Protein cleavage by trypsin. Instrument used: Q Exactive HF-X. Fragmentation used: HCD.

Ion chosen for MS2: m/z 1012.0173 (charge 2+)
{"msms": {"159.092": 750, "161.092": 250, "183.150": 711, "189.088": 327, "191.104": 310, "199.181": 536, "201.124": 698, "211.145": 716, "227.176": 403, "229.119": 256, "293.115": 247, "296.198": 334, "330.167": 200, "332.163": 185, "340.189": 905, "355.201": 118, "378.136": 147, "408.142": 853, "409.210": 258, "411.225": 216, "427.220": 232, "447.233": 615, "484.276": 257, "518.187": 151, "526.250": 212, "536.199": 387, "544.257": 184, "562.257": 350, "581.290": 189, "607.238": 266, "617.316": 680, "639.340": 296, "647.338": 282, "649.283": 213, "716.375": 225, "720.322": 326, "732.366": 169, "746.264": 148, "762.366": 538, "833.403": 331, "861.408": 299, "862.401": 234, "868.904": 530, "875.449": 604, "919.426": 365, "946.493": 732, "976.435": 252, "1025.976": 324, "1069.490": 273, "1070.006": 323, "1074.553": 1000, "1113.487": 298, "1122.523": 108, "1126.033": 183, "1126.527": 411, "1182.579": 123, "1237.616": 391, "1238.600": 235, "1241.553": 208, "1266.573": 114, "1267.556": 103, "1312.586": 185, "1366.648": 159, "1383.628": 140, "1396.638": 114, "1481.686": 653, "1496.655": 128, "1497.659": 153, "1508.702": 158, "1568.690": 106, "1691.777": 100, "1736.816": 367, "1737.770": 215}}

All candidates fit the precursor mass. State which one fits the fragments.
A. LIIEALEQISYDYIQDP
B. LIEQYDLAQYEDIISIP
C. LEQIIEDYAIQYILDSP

LIEQYDLAQYEDIISIP, labeled B.

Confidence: firm, 99%
Assignments:
a2	199.181
y2-H2O	211.145
b2	227.176
internal-YED	408.142
b4	484.276
internal-EQYD	536.199
b5	647.338
b6	762.366
b7	875.449
b8	946.493
b9	1074.553
b10	1237.616
b11	1366.648
b12	1481.686